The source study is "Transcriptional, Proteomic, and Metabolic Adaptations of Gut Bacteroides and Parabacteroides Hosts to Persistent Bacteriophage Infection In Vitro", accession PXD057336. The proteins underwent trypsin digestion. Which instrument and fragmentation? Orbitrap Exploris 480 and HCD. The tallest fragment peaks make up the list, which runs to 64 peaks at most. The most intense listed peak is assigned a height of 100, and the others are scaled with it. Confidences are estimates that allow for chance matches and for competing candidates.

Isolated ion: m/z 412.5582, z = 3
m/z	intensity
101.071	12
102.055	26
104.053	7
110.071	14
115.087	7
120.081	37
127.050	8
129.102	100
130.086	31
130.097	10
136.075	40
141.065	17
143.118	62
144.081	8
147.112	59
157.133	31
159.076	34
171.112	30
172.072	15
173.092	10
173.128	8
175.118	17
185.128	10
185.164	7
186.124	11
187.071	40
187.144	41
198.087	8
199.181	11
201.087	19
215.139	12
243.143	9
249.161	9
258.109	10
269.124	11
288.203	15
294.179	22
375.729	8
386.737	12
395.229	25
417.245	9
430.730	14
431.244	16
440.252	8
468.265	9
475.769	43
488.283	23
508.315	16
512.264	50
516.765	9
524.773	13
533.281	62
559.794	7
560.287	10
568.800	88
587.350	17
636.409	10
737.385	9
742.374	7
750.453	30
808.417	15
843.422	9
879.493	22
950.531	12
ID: VADAENKITFK (confidence 0.99)
Formula: C55H90N14O18; Intensity explained: 66%; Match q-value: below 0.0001; Source protein: Uncharacterized protein (DWX27_23685, A0A412NRI9); Order not shown by the fragments: none
Explained peaks: y1 (147.112) | y2 (294.179) | y3 (395.229) | y4 (508.315) | y5 (636.409) | y6 (750.453) | y6++ (375.729) | y7 (879.493) | y7++ (440.252) | y8 (950.531) | y8++ (475.769) | y9++ (533.281) | y10++ (568.800) | b2 (171.112) | y1-H2O (129.102) | y1-NH3 (130.086) | y7-H2O++ (431.244) | y9-NH3++ (524.773) | y10-H2O++ (559.794) | y10-NH3++ (560.287) | a2 (143.118) | int AD-CO (159.076) | int AE-CO (173.092) | int AD (187.071) | int IT-CO (187.144) | int AE (201.087) | int IT (215.139) | int NK (243.143) | int ADA (258.109) | E immonium (102.055) | F immonium (120.081)